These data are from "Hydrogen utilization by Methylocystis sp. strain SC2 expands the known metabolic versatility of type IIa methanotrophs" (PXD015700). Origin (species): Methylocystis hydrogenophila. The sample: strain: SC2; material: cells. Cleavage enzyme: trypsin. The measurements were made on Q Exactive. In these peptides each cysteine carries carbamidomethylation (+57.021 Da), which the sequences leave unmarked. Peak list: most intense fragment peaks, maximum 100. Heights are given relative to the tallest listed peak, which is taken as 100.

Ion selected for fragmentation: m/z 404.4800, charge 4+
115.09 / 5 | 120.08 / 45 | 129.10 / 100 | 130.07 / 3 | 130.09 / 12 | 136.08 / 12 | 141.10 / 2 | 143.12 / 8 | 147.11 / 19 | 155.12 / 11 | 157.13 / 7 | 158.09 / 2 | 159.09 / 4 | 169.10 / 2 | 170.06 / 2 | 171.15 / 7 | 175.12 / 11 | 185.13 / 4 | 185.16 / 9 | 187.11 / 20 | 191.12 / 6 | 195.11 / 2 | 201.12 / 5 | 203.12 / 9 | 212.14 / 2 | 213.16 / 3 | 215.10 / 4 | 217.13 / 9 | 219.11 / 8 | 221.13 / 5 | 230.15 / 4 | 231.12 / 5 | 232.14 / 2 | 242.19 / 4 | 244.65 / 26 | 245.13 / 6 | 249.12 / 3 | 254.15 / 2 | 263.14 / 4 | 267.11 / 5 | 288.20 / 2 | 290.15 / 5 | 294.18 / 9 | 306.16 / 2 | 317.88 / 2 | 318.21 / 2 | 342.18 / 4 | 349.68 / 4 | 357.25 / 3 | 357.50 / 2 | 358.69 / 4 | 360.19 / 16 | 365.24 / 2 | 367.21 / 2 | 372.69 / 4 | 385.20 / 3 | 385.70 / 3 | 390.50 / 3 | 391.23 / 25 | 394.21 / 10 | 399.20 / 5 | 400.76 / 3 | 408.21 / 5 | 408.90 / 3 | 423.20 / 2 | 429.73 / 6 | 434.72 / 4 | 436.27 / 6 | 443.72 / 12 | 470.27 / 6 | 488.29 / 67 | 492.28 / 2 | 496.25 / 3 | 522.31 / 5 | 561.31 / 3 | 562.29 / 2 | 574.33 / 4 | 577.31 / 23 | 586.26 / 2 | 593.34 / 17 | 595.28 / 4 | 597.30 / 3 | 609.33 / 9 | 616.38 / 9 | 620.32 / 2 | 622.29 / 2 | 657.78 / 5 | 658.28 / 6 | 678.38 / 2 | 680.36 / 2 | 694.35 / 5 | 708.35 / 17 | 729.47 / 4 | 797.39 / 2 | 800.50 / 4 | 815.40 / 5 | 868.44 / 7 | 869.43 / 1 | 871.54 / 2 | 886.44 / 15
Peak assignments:
mz,ion
120.08,imm(F)
129.10,y1-18
130.09,y1-17
147.11,y1
212.14,b2-18
230.15,b2
244.65,y4(2+)
290.15,b5-18(2+)
294.18,y2
342.18,PPF internal
365.24,y6(2+)
367.21,b3
372.69,b6(2+)
391.23,y3
399.20,b7-18(2+)
400.76,y7(2+)
408.21,b7(2+)
408.90,b11(3+)
434.72,b8-18(2+)
436.27,y8(2+)
443.72,b8(2+)
470.27,y4-18
488.29,y4
496.25,b4
597.30,b5
616.38,y5
729.47,y6
797.39,b7-18
800.50,y7
815.40,b7
868.44,b8-18
871.54,y8
886.44,b8
Suggested sequence: TKHETFAALKPPFK 0.99
Modifications: none; Monoisotopic mass: 1613.8930 Da; Mass error: -1.3 ppm; Bond coverage: 12 of 13; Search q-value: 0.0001; Measured neutral mass: 1613.891 Da; Stretches of unproven order: T1-K2